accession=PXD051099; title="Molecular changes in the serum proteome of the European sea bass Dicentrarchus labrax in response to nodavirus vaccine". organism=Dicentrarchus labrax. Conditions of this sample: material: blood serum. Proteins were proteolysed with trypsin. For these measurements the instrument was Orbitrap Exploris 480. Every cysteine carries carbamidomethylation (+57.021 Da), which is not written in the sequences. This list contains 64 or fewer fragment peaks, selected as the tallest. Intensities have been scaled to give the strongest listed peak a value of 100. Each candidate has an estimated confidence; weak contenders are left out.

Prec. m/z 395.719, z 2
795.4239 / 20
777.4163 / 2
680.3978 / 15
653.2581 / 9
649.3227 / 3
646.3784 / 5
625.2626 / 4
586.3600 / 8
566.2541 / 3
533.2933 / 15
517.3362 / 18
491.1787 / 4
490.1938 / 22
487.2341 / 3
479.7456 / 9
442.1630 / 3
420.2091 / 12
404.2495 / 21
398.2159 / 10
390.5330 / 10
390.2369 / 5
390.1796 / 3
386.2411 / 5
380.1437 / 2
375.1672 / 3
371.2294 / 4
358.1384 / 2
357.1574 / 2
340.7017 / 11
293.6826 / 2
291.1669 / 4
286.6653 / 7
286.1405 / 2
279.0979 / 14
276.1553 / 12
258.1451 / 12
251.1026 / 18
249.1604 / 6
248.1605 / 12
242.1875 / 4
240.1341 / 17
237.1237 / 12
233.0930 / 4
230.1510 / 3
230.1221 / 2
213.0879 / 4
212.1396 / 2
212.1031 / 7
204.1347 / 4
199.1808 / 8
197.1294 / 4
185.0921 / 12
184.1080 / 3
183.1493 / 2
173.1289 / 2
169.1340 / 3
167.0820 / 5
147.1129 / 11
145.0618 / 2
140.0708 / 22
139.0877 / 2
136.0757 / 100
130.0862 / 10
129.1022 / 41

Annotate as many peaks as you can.
147.1129 y1 +K | 248.1605 y2 +T | 420.2091 y4 +GD | 533.2933 y5 +L | 646.3784 y6 +L | 145.0618 b2 +GS | 258.1451 b3 +L | 371.2294 b4 +L | 129.1022 y1-H2O | 130.0862 y1-NH3 | 240.1341 b3-H2O | 230.1510 a3

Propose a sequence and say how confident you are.
GSLLGDTK
Certainty: near certain, 98%
Runners-up: nothing close
Likely interfering peptide: TKCPIPVVSGK [z=3] - 204.1347 y2 | 291.1669 y3 | 390.1796 b3 | 390.2369 y4 | 487.2341 b4 | 586.3600 y6